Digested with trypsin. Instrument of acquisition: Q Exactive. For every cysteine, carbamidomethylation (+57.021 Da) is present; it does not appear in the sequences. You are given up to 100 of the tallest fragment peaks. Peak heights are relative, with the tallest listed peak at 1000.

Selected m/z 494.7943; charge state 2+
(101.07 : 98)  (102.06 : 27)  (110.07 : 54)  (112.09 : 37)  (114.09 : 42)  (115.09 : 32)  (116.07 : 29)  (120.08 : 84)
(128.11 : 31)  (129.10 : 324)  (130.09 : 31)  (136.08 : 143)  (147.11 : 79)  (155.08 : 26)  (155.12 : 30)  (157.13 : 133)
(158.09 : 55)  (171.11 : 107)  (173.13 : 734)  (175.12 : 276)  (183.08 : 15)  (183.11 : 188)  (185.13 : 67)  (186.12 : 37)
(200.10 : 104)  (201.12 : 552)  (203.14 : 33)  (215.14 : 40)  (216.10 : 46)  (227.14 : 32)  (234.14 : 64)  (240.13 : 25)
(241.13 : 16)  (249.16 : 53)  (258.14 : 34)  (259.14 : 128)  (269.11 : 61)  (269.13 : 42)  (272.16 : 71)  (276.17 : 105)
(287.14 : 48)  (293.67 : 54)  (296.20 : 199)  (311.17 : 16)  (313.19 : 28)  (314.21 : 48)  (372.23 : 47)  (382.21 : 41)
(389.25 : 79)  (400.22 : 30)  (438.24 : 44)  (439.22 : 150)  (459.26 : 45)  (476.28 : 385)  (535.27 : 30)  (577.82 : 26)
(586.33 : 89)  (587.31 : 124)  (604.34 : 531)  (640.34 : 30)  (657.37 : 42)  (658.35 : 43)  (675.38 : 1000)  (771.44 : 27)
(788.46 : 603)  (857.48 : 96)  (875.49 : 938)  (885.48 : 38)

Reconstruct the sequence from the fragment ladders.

The neutral mass is 987.574 Da for the 2+ precursor at m/z 494.7943.

y series, reading in from the C-terminus, initial value water plus a proton (19.018):
y1 175.12: +156.10 = R
y2 276.17: +101.05 = T
y3 389.25: +113.08 = L/I
y4 476.28: +87.03 = S
y5 604.34: +128.06 = Q
y6 675.38: +71.04 = A
y7 788.46: +113.08 = L/I
y8 875.49: +87.03 = S
Intact peptide (MH+) less the final y ion: 113.09 = L/I

b series, N-terminal end first, starting from the mass of a proton (1.007):
b2 201.12: +200.11 = possibly L/I + S, or T + V (order not shown)
b3 314.21: +113.09 = L/I

Spectrum assigned to ISLAQSLTR (calc. 987.571 Da). The ladders do not distinguish L from I.

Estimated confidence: very strong
Labelled peaks: 175.12 (y1), 276.17 (y2), 389.25 (y3), 476.28 (y4), 604.34 (y5), 675.38 (y6), 788.46 (y7), 875.49 (y8), 201.12 (b2), 314.21 (b3), 158.09 (y1-17), 259.14 (y2-17), 372.23 (y3-17), 459.26 (y4-17), 586.33 (y5-18), 587.31 (y5-17), 293.67 (y5-18(2+)), 657.37 (y6-18), 658.35 (y6-17), 771.44 (y7-17), 857.48 (y8-18), 183.11 (b2-18), 296.20 (b3-18), 173.13 (a2), 157.13 (int(LA-28)), 185.13 (int(LA)), 200.10 (int(AQ)), 215.14 (int(LT)), 216.10 (int(QS)), 269.13 (int(AQS-18)), 272.16 (int(SLA)), 287.14 (int(AQS)), 313.19 (int(LAQ)), 400.22 (int(SLAQ)), 101.07 (Imm-Q), 112.09 (Imm-R-17)